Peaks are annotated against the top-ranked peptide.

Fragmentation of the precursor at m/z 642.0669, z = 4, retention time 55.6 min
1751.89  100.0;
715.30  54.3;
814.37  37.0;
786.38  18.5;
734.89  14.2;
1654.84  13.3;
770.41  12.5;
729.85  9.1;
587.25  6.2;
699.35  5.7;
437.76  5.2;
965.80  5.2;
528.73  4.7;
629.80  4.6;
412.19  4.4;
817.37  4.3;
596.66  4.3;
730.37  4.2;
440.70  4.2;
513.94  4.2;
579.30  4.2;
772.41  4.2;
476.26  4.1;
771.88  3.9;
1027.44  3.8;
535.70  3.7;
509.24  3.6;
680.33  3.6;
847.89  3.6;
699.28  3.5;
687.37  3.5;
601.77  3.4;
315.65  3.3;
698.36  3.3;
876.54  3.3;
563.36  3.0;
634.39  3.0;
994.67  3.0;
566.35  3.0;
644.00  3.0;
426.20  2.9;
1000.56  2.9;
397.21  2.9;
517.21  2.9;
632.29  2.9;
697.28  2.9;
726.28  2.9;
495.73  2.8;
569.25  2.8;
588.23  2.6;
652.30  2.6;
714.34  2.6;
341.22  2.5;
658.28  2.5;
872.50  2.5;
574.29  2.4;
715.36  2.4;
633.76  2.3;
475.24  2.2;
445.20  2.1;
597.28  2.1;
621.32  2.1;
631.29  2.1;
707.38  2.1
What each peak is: y5 at 563.36, y6 +A at 634.39, y8 +HT at 872.50, y9 +Q at 1000.56, y13++ at 734.89, y14++ +A at 770.41, y14+++ at 513.94, y15 +D at 1654.84, y16 +P at 1751.89, y22++++ at 574.29, b5 at 587.25, b6 +A at 658.28, b7 +G at 715.30, b8 +V at 814.37, b7-H2O at 697.28, b13-H2O++ at 632.29, a8 at 786.38, int(PSHFQ) at 597.28
Proposed peptide: DREDAAGVPDAPSHFQHTAGLVFK
Estimated probability: 90%
Modifications: none
Calculated mass: 2564.2408 Da
Mass error: -0.9 ppm
Share of listed intensity explained: 64%
Cleavages seen: 12 of 23
Organism: Flavobacterium johnsoniae
Precursor neutral mass: 2564.238 Da

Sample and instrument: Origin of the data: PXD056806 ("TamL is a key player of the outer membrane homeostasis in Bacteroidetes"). The specimen is from Flavobacterium johnsoniae. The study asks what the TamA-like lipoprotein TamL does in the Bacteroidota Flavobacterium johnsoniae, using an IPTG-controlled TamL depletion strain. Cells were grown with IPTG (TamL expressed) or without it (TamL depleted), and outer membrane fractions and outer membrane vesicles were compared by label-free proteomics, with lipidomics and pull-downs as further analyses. Conditions of this sample: medium: CYE medium. The proteins underwent trypsin digestion. Data acquired on timsTOF Pro.